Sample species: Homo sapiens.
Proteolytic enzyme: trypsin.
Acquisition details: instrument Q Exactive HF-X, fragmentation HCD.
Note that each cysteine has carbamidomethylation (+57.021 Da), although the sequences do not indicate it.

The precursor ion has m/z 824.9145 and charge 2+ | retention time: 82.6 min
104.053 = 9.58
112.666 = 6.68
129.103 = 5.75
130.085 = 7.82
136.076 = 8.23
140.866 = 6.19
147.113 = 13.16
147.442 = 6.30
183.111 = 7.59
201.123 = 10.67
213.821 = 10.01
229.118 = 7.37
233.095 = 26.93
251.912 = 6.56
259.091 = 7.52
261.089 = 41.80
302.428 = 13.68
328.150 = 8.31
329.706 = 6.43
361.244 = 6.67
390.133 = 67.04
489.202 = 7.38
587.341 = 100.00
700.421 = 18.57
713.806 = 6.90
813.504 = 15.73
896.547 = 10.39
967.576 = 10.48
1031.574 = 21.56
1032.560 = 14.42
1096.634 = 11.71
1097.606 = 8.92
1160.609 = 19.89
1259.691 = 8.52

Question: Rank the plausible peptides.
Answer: {"MEEVEAM[Oxidation]LLPETLK": "very strong"}

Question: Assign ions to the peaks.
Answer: 104.05 -> imm M | 129.10 -> y1-18 | 130.09 -> y1-17 | 147.11 -> y1 | 201.12 -> int. EV-28 | 229.12 -> int. EV | 233.10 -> a2 | 259.09 -> int. EE | 261.09 -> b2 | 328.15 -> int. PET | 361.24 -> y3 | 390.13 -> b3 | 489.20 -> b4 | 587.34 -> y5 | 700.42 -> y6 | 813.50 -> y7 | 896.55 -> y8-64 | 967.58 -> y9-64 | 1031.57 -> y9 | 1160.61 -> y10 | 1259.69 -> y11

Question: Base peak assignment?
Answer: The ion y5 gives the peak at m/z 587.341; it corresponds to the last 5 residues (PETLK), charge 1+.

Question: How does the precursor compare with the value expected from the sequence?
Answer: Computed m/z 824.9122, giving +2.7 ppm error.